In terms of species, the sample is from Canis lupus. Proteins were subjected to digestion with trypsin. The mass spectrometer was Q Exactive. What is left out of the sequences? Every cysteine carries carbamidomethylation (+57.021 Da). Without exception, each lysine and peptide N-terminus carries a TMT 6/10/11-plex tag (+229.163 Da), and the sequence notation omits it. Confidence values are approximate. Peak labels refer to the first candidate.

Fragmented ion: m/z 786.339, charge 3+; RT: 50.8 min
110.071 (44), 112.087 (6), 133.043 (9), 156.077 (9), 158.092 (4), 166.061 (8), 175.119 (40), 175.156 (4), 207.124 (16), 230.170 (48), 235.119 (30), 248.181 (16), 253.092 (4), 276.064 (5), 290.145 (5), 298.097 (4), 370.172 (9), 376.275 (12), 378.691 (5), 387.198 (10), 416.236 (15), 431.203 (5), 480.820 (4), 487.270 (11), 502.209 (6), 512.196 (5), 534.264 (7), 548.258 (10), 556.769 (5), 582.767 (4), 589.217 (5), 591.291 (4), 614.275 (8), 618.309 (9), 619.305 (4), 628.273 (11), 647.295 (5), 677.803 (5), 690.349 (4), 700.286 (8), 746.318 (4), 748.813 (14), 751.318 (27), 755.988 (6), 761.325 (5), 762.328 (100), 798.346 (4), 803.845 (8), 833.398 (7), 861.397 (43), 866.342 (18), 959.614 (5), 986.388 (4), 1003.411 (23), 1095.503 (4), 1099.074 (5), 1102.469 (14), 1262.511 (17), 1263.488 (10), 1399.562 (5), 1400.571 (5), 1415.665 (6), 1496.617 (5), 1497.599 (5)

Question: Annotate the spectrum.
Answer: y1 +R at 175.119, y2 +D at 290.145, y3 +P at 387.198, y4 +F at 534.264, y5 +G at 591.291, y6 +C at 751.318, y7 +D at 866.342, y8 +H at 1003.411, y8++ at 502.209, y9 +V at 1102.469, y10 +C at 1262.511, y11 +H at 1399.562, y11++ at 700.286, y12 +P at 1496.617, y12++ at 748.813, y13++ +V at 798.346, b2 +GE at 416.236, b3 +A at 487.270, b4 +C at 647.295, b5 +D at 762.328, b6 +V at 861.397, b8 +PH at 1095.503, b8++ at 548.258, b9++ +C at 628.273, b10++ +V at 677.803, b12++ +HD at 803.845, y1-NH3 at 158.092, y3-NH3 at 370.172, y8-NH3 at 986.388, a4 at 619.305, a6 at 833.398, int. PH-CO at 207.124, int. PH at 235.119, int. HD at 253.092, int. CD at 276.064, int. HC at 298.097, imm. H at 110.071, imm. R-NH3 at 112.087, imm. C(cam) at 133.043, intact tag at 230.170, y11 13C at 1400.571

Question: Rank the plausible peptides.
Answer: GEACDVPHCVHDCGFPDR (very high)

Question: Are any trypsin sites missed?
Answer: No missed cleavages.

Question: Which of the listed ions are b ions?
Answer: b2, b3, b4, b5, b6, b8, b9, b10 and b12.

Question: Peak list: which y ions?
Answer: y1, y2, y3, y4, y5, y6, y7, y8, y9, y10, y11, y12 and y13.

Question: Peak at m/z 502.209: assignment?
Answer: m/z 502.209 is due to y8++, that is, the last 8 residues (HDCGFPDR), charge 2+.